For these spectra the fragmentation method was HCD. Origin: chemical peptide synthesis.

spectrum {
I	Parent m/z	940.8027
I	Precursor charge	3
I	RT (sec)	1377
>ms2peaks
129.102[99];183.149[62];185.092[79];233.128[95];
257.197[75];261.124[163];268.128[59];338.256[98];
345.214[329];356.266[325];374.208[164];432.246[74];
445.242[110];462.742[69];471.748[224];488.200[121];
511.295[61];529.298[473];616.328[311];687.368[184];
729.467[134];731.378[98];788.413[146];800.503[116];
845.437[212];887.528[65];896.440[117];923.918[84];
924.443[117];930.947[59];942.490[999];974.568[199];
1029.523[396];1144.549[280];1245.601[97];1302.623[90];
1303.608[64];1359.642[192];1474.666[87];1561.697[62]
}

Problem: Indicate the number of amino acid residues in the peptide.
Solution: 29 residues.

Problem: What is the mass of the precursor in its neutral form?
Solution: 2819.386 Da, obtained as 3 × (m/z − 1.00728).

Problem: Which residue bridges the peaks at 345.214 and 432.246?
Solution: The peaks are 87.032 apart, matching serine (S) with residue mass 87.032.

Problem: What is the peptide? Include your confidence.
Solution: KKVPYLASSPSTSDGGTDSPGTASPSPTK, secure, 99%

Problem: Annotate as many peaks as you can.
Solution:
345.214: y(3)
432.246: y(4)
529.298: y(5)
616.328: y(6)
687.368: y(7)
788.413: y(8)
845.437: y(9)
942.490: y(10)
471.748: y(10)(2+)
1029.523: y(11)
1144.549: y(12)
1245.601: y(13)
1302.623: y(14)
1359.642: y(15)
1474.666: y(16)
1561.697: y(17)
923.918: y(20)(2+)
257.197: b(2)
129.102: b(2)(2+)
356.266: b(3)
729.467: b(6)
800.503: b(7)
887.528: b(8)
974.568: b(9)
731.378: b(14)(2+)
896.440: b(18)(2+)
462.742: y(10)-H2O(2+)
338.256: b(3)-H2O
930.947: b(19)-H2O(2+)
185.092: int(SP)
233.128: int(PY-CO)
261.124: int(PY)
374.208: int(PYL)
445.242: int(PYLA)
488.200: int(PSTSD)

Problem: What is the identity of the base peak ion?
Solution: The annotation at m/z 942.490 is y(10), which stands for the last 10 residues (PGTASPSPTK), charge 1+.